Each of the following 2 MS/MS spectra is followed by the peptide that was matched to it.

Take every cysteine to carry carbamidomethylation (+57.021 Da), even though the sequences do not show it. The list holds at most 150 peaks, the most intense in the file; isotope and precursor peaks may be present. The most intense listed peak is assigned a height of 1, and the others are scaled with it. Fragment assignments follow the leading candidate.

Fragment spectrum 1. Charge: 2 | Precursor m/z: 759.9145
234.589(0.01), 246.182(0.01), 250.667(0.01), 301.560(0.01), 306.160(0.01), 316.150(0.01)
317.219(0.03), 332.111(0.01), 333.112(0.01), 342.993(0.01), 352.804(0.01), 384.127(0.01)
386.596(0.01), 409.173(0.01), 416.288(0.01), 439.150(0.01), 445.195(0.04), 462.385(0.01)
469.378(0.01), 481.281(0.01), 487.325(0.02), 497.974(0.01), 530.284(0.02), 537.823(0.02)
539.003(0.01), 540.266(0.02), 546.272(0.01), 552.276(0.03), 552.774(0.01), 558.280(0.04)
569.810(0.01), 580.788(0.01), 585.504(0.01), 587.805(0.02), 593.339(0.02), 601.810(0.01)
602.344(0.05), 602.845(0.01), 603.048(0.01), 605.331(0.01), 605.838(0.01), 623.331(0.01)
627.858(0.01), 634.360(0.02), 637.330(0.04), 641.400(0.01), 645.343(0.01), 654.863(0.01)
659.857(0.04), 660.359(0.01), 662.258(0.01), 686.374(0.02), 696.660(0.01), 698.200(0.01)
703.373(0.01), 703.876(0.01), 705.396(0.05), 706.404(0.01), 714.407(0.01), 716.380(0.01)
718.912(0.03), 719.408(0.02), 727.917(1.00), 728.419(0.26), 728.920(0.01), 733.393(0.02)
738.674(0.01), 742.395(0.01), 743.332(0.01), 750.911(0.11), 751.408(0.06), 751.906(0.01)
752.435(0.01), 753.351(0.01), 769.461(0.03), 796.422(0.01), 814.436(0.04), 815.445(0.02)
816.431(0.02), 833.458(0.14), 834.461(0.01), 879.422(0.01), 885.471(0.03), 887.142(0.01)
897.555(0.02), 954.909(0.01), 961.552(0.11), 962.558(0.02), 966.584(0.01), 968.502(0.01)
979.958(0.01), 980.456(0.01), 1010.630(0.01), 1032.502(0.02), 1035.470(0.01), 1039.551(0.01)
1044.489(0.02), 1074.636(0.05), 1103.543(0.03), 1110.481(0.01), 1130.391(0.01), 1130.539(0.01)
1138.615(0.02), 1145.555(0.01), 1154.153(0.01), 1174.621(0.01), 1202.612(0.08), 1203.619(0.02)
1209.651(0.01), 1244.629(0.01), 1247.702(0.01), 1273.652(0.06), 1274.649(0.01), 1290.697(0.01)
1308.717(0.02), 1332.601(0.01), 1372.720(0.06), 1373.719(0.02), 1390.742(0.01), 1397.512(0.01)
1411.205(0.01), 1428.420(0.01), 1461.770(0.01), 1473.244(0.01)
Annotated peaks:
- y(2) +VK, 246.182
- y(3) +A, 317.219
- y(4) +V, 416.288
- y(5) +A, 487.325
- y(6) +M(ox), 634.360
- y(7) +A, 705.396
- y(8) +Q, 833.458
- y(9) +K, 961.552
- y(9)++, 481.281
- y(10) +L, 1074.636
- y(10)++, 537.823
- y(11)++ +E, 602.344
- y(12)++ +D, 659.857
- y(13)++ +S, 703.373
- b(3) +LSD, 316.150
- b(4) +E, 445.195
- b(5) +L, 558.280
- b(6) +K, 686.374
- b(7) +Q, 814.436
- b(8) +A, 885.471
- b(9) +M(ox), 1032.502
- b(10) +A, 1103.543
- b(10)++, 552.276
- b(11) +V, 1202.612
- b(11)++, 601.810
- b(12) +A, 1273.652
- b(12)++, 637.330
- b(13) +V, 1372.720
- y(7)-CH4SO, 641.400
- y(8)-CH4SO, 769.461
- y(8)-NH3, 816.431
- y(9)-CH4SO, 897.555
- y(10)-CH4SO, 1010.630
- y(11)-H2O++, 593.339
- y(12)-CH4SO++, 627.858
- b(5)-H2O, 540.266
- b(7)-H2O, 796.422
- b(9)-CH4SO, 968.502
- b(10)-CH4SO, 1039.551
- b(11)-CH4SO, 1138.615
- b(12)-CH4SO, 1209.651
- b(13)-CH4SO, 1308.717
- a(5), 530.284
- a(11), 1174.621
- prec-CH4SO++, 727.917
- prec-H2O++, 750.911
- internal SDE, 332.111
- b(10)++ iso1, 552.774
- y(11)++ iso1, 602.845
- y(12)++ iso1, 660.359
- y(13)++ iso1, 703.876
- y(7) iso1, 706.404
- prec-CH4SO++ iso1, 728.419
- prec-CH4SO++ iso2, 728.920
- prec-H2O++ iso1, 751.408
- prec-H2O++ iso2, 751.906
- b(7) iso1, 815.445
- y(8) iso1, 834.461
- y(9) iso1, 962.558
- b(11) iso1, 1203.619
- b(12) iso1, 1274.649
- b(13) iso1, 1373.719
Leading candidate: LSDELKQAM(ox)AVAVK (confidence 0.99)
Modifications: oxidation on M9
Error: +1.4 ppm
Bond coverage: 13 of 13
Observed mass: 1517.814 Da

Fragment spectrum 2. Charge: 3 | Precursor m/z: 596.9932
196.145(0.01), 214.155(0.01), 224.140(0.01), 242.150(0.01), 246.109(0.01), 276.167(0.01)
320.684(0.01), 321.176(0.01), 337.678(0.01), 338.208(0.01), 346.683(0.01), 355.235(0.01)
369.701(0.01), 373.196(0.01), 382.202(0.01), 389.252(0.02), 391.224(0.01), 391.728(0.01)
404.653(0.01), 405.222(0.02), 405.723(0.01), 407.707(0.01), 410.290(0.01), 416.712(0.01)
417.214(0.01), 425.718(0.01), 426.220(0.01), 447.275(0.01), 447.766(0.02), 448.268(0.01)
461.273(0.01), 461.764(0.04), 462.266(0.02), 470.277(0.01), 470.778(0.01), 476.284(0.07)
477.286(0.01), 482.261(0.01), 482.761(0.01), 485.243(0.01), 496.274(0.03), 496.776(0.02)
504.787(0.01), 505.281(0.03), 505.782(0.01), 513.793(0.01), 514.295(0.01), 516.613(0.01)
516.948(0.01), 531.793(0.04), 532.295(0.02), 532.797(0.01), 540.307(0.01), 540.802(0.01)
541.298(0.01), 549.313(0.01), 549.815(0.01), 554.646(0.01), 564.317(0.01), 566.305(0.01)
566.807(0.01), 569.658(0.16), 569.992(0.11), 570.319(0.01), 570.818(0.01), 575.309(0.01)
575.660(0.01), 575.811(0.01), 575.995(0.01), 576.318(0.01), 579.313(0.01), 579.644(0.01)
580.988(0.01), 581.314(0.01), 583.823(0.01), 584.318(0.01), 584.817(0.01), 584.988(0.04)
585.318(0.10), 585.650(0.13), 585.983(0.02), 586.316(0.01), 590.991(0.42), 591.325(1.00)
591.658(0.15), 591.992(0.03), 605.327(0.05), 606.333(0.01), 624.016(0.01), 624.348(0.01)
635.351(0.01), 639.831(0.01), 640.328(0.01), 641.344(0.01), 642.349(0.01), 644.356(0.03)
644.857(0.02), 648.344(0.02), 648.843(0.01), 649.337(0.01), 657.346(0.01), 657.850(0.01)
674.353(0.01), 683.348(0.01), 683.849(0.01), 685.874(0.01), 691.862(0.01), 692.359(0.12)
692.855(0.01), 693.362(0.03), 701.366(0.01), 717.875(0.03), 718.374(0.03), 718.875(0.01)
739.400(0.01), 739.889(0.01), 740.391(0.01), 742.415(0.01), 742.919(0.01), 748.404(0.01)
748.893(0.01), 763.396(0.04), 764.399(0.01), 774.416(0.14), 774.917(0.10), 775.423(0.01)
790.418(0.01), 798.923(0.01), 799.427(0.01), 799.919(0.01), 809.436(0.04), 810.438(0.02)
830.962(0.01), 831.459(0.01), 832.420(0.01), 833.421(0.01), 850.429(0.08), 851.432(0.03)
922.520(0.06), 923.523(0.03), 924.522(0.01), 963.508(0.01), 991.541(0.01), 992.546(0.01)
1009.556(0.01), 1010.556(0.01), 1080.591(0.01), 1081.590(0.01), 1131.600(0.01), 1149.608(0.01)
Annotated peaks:
- y(2) +TR, 276.167
- y(3) +I, 389.252
- y(4) +S, 476.284
- y(5) +E, 605.327
- y(6) +S, 692.359
- y(6)++, 346.683
- y(7) +A, 763.396
- y(7)++, 382.202
- y(8) +S, 850.429
- y(8)++, 425.718
- y(9) +I, 963.508
- y(9)++, 482.261
- y(11) +PA, 1131.600
- y(11)++, 566.305
- y(12)++ +R, 644.356
- y(13)++ +M(ox), 717.875
- y(14)++ +L, 774.416
- y(14)+++, 516.613
- y(15)++ +L, 830.962
- b(2) +QL, 242.150
- b(3) +L, 355.235
- b(8)++, 470.277
- b(9)++ +S, 513.793
- b(10)++ +A, 549.313
- b(12)++ +SE, 657.346
- y(6)-H2O, 674.353
- y(6)-H2O++, 337.678
- y(7)-H2O++, 373.196
- y(8)-H2O, 832.420
- y(8)-H2O++, 416.712
- y(12)-H2O++, 635.351
- y(13)-CH4SO++, 685.874
- y(14)-CH4SO++, 742.415
- b(2)-H2O, 224.140
- b(3)-NH3, 338.208
- b(4)-NH3, 485.243
- b(5)-NH3, 641.344
- b(5)-H2O++, 320.684
- b(5)-NH3++, 321.176
- b(6)-NH3++, 369.701
- b(7)-NH3, 809.436
- b(7)-NH3++, 405.222
- b(8)-NH3, 922.520
- b(8)-H2O++, 461.273
- b(8)-NH3++, 461.764
- b(9)-NH3, 1009.556
- b(9)-H2O++, 504.787
- b(9)-NH3++, 505.281
- b(10)-NH3, 1080.591
- b(10)-H2O++, 540.307
- b(10)-NH3++, 540.802
- b(11)-H2O++, 583.823
- b(11)-NH3++, 584.318
- b(12)-H2O++, 648.344
- b(13)-H2O++, 691.862
- b(14)-H2O++, 748.404
- b(14)-NH3++, 748.893
- b(15)-H2O++, 798.923
- a(2), 214.155
- prec-CH4SO+++, 575.660
- prec-H2O+++, 590.991
- prec-NH3+++, 591.325
- internal SAS, 246.109
- b(7)-NH3++ iso1, 405.723
- y(8)-H2O++ iso1, 417.214
- y(8)++ iso1, 426.220
- b(8)-NH3++ iso1, 462.266
- b(8)++ iso1, 470.778
- y(4) iso1, 477.286
- y(9)++ iso1, 482.761
- b(9)-NH3++ iso1, 505.782
- b(9)++ iso1, 514.295
- y(14)+++ iso1, 516.948
- b(10)-NH3++ iso1, 541.298
- b(10)++ iso1, 549.815
- y(11)++ iso1, 566.807
- b(11)-NH3++ iso1, 584.817
- prec-NH3+++ iso1, 591.658
- prec-NH3+++ iso2, 591.992
- y(5) iso1, 606.333
- b(5)-NH3 iso1, 642.349
- y(12)++ iso1, 644.857
- b(12)-H2O++ iso1, 648.843
- b(12)-H2O++ iso2, 649.337
- b(12)++ iso1, 657.850
- y(6) iso1, 693.362
- y(13)++ iso1, 718.374
- y(13)++ iso2, 718.875
- y(14)-CH4SO++ iso1, 742.919
- y(7) iso1, 764.399
- y(14)++ iso1, 774.917
- y(14)++ iso2, 775.423
- b(15)-H2O++ iso1, 799.427
- b(15)-H2O++ iso2, 799.919
- b(7)-NH3 iso1, 810.438
- y(15)++ iso1, 831.459
- y(8)-H2O iso1, 833.421
- y(8) iso1, 851.432
- b(8)-NH3 iso1, 923.523
- b(8)-NH3 iso2, 924.522
- b(9)-NH3 iso1, 1010.556
- b(10)-NH3 iso1, 1081.590
Leading candidate: QLLM(ox)RPAISASESITR (confidence 0.99)
Modifications: oxidation on M4
Error: +0.8 ppm
Bond coverage: 13 of 15
Observed mass: 1787.958 Da

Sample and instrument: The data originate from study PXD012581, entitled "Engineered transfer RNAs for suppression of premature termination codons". Organisms in this study: Escherichia coli and Homo sapiens. Sample conditions: strain: HEK293; material: affinity-purified histidinol dehydrogenase protein (gel band). Proteins were digested with trypsin. The mass spectrometer used for acquisition was Orbitrap Fusion Lumos.